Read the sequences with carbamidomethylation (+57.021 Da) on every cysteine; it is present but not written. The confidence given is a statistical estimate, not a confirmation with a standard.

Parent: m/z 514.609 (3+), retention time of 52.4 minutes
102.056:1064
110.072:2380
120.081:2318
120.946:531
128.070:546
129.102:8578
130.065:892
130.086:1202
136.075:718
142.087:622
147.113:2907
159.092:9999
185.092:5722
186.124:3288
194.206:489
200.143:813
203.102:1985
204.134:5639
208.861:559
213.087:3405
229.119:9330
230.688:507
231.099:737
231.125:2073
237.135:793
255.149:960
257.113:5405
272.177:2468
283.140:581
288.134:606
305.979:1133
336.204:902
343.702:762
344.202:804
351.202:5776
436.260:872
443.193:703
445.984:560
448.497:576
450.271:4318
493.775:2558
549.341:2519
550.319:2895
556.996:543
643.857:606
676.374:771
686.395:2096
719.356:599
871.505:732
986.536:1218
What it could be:
- [Delta:H(2)C(2)]-TEWLDGKHVVFGK, 0.80
Precursor neutral mass: 1540.805 Da
Marked peaks:
102.06,imm. E
110.07,imm. H
120.08,imm. F
128.07,b1
129.10,y1-H2O
130.09,y1-NH3
147.11,y1
159.09,imm. W
186.12,y2-H2O
204.13,y2
229.12,a2
237.14,int HV
257.11,b2
336.20,int HVV
343.70,y6++
351.20,y3
436.26,y8++
443.19,b3
450.27,y4
493.78,y9++
549.34,y5
550.32,y10++
686.40,y6
871.51,y8
986.54,y9

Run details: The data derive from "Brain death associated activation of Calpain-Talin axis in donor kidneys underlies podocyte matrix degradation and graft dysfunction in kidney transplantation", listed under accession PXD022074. Organism(s): Homo sapiens. Conditions of this sample: run type: fraction series; material: kidney cortex biopsy, pooled; fraction: gel slice 21. The digesting enzyme was trypsin. What were the spectra measured on? Q Exactive HF.